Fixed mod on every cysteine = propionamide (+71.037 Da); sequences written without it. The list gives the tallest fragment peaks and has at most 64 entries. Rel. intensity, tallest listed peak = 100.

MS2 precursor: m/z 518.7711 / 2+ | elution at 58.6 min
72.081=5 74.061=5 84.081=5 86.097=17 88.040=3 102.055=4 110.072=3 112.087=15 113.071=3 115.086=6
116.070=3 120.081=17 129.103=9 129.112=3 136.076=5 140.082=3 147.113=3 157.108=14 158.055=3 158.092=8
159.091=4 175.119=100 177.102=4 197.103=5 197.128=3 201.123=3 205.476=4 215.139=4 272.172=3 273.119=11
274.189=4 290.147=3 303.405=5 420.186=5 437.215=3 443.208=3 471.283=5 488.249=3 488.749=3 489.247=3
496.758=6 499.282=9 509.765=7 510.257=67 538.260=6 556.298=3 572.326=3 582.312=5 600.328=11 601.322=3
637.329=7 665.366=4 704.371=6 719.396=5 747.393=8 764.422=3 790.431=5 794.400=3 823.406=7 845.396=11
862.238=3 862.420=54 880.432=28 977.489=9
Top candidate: RGWVTFDR, probability 99%
Formula: C47H69N15O12
Theoretical neutral mass: 1035.5250 Da
Mass error: +2.5 ppm
Intensity explained: 75%
Bond coverage: 7 of 7
Organism: Homo sapiens
Precursor neutral mass: 1035.528 Da
Fragment matches:
72.081=5[Imm-V] 74.061=5[Imm-T] 84.081=5[none] 86.097=17[none] 88.040=3[Imm-D] 102.055=4[none] 110.072=3[none] 112.087=15[Imm-R-17] 113.071=3[none] 115.086=6[none]
116.070=3[none] 120.081=17[Imm-F] 129.103=9[none] 129.112=3[a1] 136.076=5[none] 140.082=3[none] 147.113=3[none] 157.108=14[y1-18] 158.055=3[none] 158.092=8[y1-17]
159.091=4[Imm-W] 175.119=100[y1] 177.102=4[none] 197.103=5[b2-17] 197.128=3[none] 201.123=3[int(VT)] 205.476=4[none] 215.139=4[none] 272.172=3[none] 273.119=11[y2-17]
274.189=4[none] 290.147=3[y2] 303.405=5[none] 420.186=5[y3-17] 437.215=3[y3] 443.208=3[none] 471.283=5[a4] 488.249=3[none] 488.749=3[none] 489.247=3[none]
496.758=6[none] 499.282=9[b4] 509.765=7[precursor-18^2] 510.257=67[precursor-17^2] 538.260=6[y4] 556.298=3[none] 572.326=3[a5] 582.312=5[b5-18] 600.328=11[b5] 601.322=3[none]
637.329=7[y5] 665.366=4[none] 704.371=6[none] 719.396=5[a6] 747.393=8[b6] 764.422=3[none] 790.431=5[none] 794.400=3[none] 823.406=7[y6] 845.396=11[b7-17]
862.238=3[none] 862.420=54[b7] 880.432=28[y7] 977.489=9[none]

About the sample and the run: The analysed material came from Homo sapiens. Conditions of this sample: material: anti-Flag immunoprecipitate from whole-cell lysate; extract: Flag affinity pull-down, SDS-PAGE gel bands. Protease for the digest: trypsin. Acquired on Q Exactive HF with HCD.